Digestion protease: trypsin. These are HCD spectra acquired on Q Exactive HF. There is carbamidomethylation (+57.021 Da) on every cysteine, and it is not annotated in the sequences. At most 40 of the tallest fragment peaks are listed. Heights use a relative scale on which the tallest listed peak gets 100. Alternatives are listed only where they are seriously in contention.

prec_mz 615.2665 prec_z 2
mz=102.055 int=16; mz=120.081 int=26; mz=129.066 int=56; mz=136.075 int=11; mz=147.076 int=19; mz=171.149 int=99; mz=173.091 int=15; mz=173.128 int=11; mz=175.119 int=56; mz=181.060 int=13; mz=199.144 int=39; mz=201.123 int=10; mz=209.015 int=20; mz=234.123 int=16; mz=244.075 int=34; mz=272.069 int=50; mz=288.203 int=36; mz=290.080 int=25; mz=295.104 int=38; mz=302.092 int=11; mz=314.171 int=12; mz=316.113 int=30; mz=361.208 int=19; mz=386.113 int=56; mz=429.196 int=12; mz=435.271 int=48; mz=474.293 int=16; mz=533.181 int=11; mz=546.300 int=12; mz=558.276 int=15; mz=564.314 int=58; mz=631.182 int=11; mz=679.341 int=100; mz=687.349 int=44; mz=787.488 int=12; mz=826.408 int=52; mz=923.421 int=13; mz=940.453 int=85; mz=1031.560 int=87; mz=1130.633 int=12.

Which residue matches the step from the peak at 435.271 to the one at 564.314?
A gap of 129.043 fits glutamate (E), residue mass 129.043.

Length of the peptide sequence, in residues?
Number of residues: 9.

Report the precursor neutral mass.
Using (m/z − 1.00728) × 2, the mass is 1228.518 Da.

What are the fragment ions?
| m/z | ion |
|---|---|
| 175.12 | y1 |
| 288.20 | y2 |
| 435.27 | y3 |
| 564.31 | y4 |
| 679.34 | y5 |
| 826.41 | y6 |
| 940.45 | y7 |
| 290.08 | b2 |
| 546.30 | y4-H2O |
| 923.42 | y7-NH3 |
| 272.07 | b2-H2O |
| 386.11 | b3-H2O |
| 533.18 | b4-H2O |
| 102.06 | a1 |
| 120.08 | imm(F) |

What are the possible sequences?
ECNFDEFIR [0.99]
Apparently also in the isolation window: VVDESLLIVDK/2 at m/z 615.35, with b2 199.14, b3 314.17, y3 361.21, y4 474.29, y7 787.49, y9 1031.56, y10 1130.63